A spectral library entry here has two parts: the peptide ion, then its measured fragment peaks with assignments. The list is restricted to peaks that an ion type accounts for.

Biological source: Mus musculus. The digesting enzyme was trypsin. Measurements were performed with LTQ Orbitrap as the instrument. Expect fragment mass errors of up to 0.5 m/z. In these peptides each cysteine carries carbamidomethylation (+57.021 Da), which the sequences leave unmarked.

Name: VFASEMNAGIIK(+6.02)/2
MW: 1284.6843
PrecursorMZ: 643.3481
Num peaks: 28
219.22 14 a_2
247.13 30 b_2
266.32 9 y_2
318.25 10 b_3
405.13 4 b_4
436.44 15 y_4
506.30 6 a_5
507.51 10 y_5
511.39 20 y_10-H2O^2
516.28 10 b_5-H2O
520.35 11 y_10^2
534.26 14 b_5
621.35 32 y_6
634.57 93 p-H2O^2
665.21 5 b_6
752.54 51 y_7
833.26 5 b_8-NH3
850.38 7 b_8
881.36 30 y_8
882.35 5 y_8 M+1
968.66 69 y_9
969.69 4 y_9 M+1
1002.34 5 b_10-H2O
1020.40 26 b_10
1021.49 8 b_10 M+1
1039.55 100 y_10
1040.56 9 y_10 M+1
1115.42 4 b_11-H2O
How sure: secure, 99%

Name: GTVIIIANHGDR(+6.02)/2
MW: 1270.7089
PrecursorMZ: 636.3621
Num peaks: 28
240.17 14 b_3-H2O
258.07 6 b_3
353.34 17 y_3 or b_4-H2O
371.30 7 b_4
394.90 6 y_7^2
451.31 8 y_8^2 or b_9-H2O^2
456.46 6 a_5
466.36 18 b_5-H2O
472.40 4 y_4-H2O
484.21 17 b_5
490.31 14 y_4
507.87 25 y_9^2
557.37 8 y_10^2
579.50 11 b_6-H2O
597.42 7 b_6
604.42 38 y_5
605.39 6 y_5 M+1
627.24 75 p-H2O^2
650.41 9 b_7-H2O
668.43 7 b_7
675.45 83 y_6
782.58 6 b_8
788.54 100 y_7
884.67 6 y_8-NH3
901.47 81 y_8
919.53 13 b_9
1014.61 15 y_9
1091.74 14 b_11
How sure: secure, 99%